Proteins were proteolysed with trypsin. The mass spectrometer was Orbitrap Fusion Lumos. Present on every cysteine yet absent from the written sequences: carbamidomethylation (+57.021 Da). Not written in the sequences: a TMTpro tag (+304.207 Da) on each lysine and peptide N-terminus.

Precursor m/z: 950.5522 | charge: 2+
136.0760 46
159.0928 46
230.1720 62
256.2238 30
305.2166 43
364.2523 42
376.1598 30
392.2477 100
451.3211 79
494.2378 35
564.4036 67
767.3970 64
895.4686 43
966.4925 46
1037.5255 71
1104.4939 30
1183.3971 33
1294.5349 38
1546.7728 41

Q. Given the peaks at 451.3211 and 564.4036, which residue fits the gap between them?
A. Observed difference: 113.0825. Matching residue: leucine or isoleucine (L/I). Residue mass: 113.0841.

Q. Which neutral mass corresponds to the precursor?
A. That works out to 1899.090 Da: (m/z − 1.00728) × 2.

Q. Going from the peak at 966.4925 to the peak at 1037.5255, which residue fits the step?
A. Peak-to-peak difference 71.0330; matches alanine (A), residue mass 71.0371.

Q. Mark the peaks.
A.
- 451.32: y1
- 564.40: y2
- 392.25: b1
- 767.40: b4
- 966.49: b6
- 1037.53: b7
- 364.25: a1
- 136.08: imm. Y
- 159.09: imm. W
- 305.22: whole tag

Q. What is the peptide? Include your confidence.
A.
  SPYDQAAWILK | 0.99

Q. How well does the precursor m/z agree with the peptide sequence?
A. Theory gives m/z 950.5448; the error is then +7.7 ppm.

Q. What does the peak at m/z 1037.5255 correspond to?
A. For m/z 1037.5255, the assignment is b7: the first 7 residues (SPYDQAA), charge 1+.

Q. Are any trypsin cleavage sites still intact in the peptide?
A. There are none.